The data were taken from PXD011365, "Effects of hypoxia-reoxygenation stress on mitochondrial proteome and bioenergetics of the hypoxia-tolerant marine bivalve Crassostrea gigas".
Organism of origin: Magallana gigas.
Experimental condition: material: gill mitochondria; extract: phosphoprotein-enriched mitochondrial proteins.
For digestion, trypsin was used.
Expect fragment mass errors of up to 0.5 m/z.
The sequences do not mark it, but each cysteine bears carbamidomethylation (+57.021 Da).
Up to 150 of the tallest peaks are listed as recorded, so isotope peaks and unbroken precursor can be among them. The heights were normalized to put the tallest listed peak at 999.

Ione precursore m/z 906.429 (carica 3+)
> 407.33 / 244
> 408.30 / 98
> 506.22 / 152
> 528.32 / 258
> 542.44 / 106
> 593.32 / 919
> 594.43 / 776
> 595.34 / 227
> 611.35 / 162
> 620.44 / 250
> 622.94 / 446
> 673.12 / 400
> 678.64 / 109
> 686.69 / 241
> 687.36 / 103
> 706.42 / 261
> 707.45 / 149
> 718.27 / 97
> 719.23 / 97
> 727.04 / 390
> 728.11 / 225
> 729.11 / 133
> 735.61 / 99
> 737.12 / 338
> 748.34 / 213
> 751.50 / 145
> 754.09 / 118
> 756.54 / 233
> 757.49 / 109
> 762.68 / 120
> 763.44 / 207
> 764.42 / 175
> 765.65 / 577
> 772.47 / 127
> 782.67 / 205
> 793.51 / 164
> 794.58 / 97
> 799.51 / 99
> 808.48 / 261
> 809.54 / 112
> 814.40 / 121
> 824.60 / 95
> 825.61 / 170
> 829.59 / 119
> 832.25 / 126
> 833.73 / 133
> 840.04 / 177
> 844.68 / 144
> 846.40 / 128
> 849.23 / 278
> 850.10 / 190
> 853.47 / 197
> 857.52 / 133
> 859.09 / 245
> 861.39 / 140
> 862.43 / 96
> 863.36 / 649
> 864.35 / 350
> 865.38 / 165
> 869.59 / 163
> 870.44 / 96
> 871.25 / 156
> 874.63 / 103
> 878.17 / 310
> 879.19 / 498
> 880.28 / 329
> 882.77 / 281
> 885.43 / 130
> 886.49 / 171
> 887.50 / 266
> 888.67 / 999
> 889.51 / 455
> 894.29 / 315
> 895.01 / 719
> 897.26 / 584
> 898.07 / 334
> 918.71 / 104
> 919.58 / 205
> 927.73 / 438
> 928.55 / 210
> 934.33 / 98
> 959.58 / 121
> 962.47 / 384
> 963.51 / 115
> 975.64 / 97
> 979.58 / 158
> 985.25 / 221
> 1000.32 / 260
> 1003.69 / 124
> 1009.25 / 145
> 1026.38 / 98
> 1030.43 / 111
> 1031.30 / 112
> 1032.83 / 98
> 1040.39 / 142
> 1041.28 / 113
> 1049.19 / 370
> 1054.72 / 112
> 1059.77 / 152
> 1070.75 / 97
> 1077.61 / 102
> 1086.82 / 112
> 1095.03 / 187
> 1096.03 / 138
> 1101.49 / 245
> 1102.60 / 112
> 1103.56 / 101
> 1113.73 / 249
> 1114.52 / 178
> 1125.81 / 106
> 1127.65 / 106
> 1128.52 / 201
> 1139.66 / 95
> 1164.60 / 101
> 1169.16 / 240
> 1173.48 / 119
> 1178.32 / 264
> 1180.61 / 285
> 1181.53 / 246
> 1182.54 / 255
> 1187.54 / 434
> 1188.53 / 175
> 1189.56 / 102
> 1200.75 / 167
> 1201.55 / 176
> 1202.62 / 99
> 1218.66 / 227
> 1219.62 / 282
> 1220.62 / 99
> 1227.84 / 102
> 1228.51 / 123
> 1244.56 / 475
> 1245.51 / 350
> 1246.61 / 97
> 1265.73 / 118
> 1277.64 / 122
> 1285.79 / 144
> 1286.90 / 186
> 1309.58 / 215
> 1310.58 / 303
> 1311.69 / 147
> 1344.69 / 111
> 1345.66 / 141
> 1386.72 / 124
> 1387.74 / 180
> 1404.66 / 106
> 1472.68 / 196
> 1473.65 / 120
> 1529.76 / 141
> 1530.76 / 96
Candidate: RTVGNPFDLTNEQGPQVDQEQTDK via the M+1 peak
Posterior probability: 0.75
Could also be: RTVGNPFDLTN(deam)EQGPQVDQEQTDK (prob. 0.10)
Neutral mass: 2716.265 Da (M+1 peak)
Peaks accounted for, assuming the first:
528.32  b5
620.44  y5
622.94  y11^2+
673.12  b12^2+
737.12  b13^2+
748.34  y6
751.50  y13^2+
765.65  b14^2+
772.47  b7
808.48  y14^2+
859.09  y15^2+
863.36  y7
864.35  y7 M+1
878.17  b16^2+
887.50  b8
927.73  b17^2+
962.47  y8
963.51  y8 M+1
985.25  b18^2+
1049.19  b19^2+
1095.03  y19^2+
1101.49  b10
1102.60  b10 M+1
1113.73  b20^2+
1180.61  y21^2+
1187.54  y10
1188.53  y10 M+1
1244.56  y11
1245.51  y11 M+1
1285.79  b23^2+
1344.69  b12
1472.68  b13
1473.65  b13 M+1
1529.76  b14
1530.76  b14 M+1